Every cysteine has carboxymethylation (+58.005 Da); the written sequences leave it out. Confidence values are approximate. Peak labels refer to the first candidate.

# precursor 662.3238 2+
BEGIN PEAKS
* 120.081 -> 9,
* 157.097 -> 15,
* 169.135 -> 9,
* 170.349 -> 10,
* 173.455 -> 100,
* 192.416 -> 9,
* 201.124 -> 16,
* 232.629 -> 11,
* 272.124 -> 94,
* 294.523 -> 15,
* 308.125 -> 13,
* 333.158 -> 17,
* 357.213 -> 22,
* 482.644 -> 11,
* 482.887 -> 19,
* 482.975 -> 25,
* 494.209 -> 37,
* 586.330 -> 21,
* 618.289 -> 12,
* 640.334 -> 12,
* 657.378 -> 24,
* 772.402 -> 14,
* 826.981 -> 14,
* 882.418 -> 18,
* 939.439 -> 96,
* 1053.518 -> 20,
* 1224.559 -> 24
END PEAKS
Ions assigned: 120.081: immonium F; 157.097: b(2); 272.124: b(3); 308.125: y(2); 333.158: int GGFA; 494.209: y(3); 882.418: y(7); 939.439: y(8)
Suggested sequence: VGDIGGFAIWCK
Estimated probability: 99%
Chemical formula: C61H90N14O17S | Calculated monoisotopic mass: 1322.6329 Da | Mass error: +0.1 ppm | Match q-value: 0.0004 | Organism: Mus musculus | Observed mass: 1322.633 Da

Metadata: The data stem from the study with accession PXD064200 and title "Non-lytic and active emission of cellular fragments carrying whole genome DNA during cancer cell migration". Sample origin: Mus musculus. Digestion protease: trypsin. MS used: Orbitrap Fusion.